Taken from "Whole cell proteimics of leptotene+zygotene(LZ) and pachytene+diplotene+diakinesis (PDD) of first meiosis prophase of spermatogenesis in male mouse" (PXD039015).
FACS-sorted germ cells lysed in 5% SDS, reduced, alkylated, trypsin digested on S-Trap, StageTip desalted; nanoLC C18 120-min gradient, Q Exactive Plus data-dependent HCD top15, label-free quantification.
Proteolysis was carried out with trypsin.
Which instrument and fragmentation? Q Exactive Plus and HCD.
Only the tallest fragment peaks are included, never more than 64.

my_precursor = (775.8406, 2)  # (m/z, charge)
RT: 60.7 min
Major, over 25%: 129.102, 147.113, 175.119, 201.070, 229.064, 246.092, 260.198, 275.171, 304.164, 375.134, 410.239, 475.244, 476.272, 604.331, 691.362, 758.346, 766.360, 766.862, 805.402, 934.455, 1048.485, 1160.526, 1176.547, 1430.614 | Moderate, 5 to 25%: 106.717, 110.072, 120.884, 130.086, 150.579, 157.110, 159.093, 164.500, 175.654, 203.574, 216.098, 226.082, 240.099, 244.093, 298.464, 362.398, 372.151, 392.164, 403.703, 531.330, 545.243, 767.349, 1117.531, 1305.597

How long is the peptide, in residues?
Residue count: 14.

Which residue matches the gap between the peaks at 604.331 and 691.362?
Gap: 87.031 | Match: serine (S) | Residue mass: 87.032

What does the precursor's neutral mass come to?
1549.667 Da = 2 × (m/z − 1.00728).

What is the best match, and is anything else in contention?
MNEQNENSGASEIK, probable

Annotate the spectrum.
y(1) +K at 147.113, y(2) +I at 260.198, y(4) +SE at 476.272, y(6) +GA at 604.331, y(7) +S at 691.362, y(8) +N at 805.402, y(9) +E at 934.455, y(10) +N at 1048.485, y(11) +Q at 1176.547, y(12) +E at 1305.597, b(2) +MN at 246.092, b(3) +E at 375.134, y(1)-H2O at 129.102, y(1)-NH3 at 130.086, b(2)-NH3 at 229.064, internal SGA at 216.098, internal NE-H2O at 226.082, internal NE at 244.093, internal NEQ at 372.151

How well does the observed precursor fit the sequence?
Error -0.8 ppm vs. calculated m/z 775.8412.

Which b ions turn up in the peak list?
b2 and b3.

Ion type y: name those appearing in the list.
y1, y2, y4, y6, y7, y8, y9, y10, y11 and y12.